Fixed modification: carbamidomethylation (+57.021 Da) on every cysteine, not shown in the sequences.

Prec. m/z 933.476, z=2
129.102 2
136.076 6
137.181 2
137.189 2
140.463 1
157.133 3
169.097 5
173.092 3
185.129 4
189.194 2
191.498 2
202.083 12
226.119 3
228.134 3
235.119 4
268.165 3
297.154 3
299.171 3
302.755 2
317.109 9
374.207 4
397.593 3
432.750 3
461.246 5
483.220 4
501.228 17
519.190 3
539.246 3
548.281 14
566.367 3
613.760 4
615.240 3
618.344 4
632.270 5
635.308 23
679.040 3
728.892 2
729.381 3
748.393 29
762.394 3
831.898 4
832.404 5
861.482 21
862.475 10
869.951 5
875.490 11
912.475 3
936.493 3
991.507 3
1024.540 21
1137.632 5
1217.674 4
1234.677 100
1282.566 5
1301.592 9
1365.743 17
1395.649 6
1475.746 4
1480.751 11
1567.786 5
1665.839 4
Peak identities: y(3) +QGR(me) 374.207 | y(4) +S 461.246 | y(5) +S 548.281 | y(6) +S 635.308 | y(7) +L 748.393 | y(8) +I 861.482 | y(9) +Y 1024.540 | y(10) +L 1137.632 | y(11) +P 1234.677 | y(12) +M 1365.743 | y(13) +D 1480.751 | y(14) +S 1567.786 | b(2) +AL 185.129 | b(3) +N 299.171 | b(5) +SD 501.228 | b(6) +M 632.270 | y(11)-NH3 1217.674 | y(15)-H2O++ 832.404 | b(5)-H2O 483.220 | b(6)-NH3 615.240 | a(2) 157.133 | NS internal 202.083 | LN internal 228.134 | NSD internal 317.109 | imm Y 136.076
Interpretation: ALNSDMPLYILSSSQGR(me) - 0.99
Formula: C80H132N22O27S
Theoretical neutral mass: 1864.9353 Da
Share of listed intensity explained: 71%
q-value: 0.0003
Protein match: Nonsense-mediated mRNA decay factor SMG8 (SMG8, Q8ND04)
Location: 882-898
Species: Homo sapiens
Observed mass: 1864.937 Da

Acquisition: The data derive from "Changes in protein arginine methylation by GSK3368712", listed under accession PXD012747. The sample was taken from Homo sapiens. Protease for the digest: trypsin. Tandem mass spectra were obtained by HCD.